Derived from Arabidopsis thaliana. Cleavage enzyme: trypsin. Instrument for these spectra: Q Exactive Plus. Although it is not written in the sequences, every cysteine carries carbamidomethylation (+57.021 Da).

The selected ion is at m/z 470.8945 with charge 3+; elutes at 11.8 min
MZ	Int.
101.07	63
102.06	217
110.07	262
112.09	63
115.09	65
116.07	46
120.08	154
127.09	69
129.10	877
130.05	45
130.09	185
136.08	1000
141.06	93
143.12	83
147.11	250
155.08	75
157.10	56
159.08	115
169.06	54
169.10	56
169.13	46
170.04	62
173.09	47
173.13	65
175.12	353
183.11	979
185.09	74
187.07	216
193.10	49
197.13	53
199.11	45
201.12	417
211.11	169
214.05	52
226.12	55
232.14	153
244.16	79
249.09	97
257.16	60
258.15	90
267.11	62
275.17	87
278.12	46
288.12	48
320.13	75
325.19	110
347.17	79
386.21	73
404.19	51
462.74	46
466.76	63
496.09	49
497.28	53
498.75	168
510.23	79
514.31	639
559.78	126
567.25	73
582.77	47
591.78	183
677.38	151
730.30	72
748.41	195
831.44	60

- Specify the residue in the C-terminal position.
  Lysine, symbol K.

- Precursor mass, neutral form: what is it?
  Result 1409.662 Da; calc: (m/z − 1.00728) × 3.

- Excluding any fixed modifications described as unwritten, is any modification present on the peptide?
  Yes. To be listed: oxidation on M6.

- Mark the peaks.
    147.11 y1 +K
  514.31 y4 +PNR
  748.41 y6 +AY
  498.75 y8^2 +TM[Oxidation]
  591.78 y10^2 +GE
  129.10 y1-H2O
  130.09 y1-NH3
  497.28 y4-NH3
  831.44 y7-CH4SO
  559.78 y10-CH4SO^2
  582.77 y10-H2O^2
  211.11 b2-H2O
  102.06 a1
  201.12 a2
  258.15 a3
  288.12 int. GET
  112.09 R-NH3 immonium
  136.08 Y immonium

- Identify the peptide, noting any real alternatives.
  EVGETM[Oxidation]AYPNRK - 99%

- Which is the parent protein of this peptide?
  Histone deacetylase complex subunit SAP18 (At2g45640, O64644), residues 117 to 128.

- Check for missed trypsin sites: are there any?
  1 missed: after R11.